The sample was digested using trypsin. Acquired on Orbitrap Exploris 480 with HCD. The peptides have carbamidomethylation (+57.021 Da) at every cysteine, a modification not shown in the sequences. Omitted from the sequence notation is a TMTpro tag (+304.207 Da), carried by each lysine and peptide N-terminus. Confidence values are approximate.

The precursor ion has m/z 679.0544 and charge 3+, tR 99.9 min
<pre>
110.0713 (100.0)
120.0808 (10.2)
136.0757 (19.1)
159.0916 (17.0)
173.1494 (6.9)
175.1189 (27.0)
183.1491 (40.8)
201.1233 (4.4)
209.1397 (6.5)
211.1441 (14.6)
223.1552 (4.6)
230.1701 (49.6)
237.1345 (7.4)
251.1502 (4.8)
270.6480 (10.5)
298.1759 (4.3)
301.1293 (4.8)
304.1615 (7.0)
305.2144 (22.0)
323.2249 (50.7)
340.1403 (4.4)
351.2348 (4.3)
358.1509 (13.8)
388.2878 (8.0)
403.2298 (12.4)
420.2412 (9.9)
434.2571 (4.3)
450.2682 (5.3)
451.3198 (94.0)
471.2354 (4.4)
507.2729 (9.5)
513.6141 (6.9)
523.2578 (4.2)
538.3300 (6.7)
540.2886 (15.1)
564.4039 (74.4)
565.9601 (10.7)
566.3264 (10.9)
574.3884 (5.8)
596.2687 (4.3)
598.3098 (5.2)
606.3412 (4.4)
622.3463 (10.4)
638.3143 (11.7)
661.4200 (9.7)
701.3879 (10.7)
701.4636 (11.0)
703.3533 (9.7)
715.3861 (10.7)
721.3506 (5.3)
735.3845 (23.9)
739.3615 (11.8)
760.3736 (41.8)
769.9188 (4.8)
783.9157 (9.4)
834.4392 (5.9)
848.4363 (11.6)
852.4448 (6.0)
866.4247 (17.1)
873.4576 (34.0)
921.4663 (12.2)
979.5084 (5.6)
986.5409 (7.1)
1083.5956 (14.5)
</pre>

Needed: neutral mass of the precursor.
M = (m/z − 1.00728) × 3 = 2034.141 Da.

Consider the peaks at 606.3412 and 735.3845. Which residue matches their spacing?
The step is 129.0433; glutamate (E) has residue mass 129.0426 and matches it.

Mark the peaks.
mz,ion
110.0713,imm. H
305.2144,whole tag
351.2348,y3^2+
434.2571,b1
451.3198,y1
564.4039,y2
606.3412,b3
701.4636,y3
735.3845,b4
783.9157,b11-H2O^2+
866.4247,b5
979.5084,b6

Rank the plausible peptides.
ETAEMLNQLHIK
Reliability: very high
Other contenders: none in contention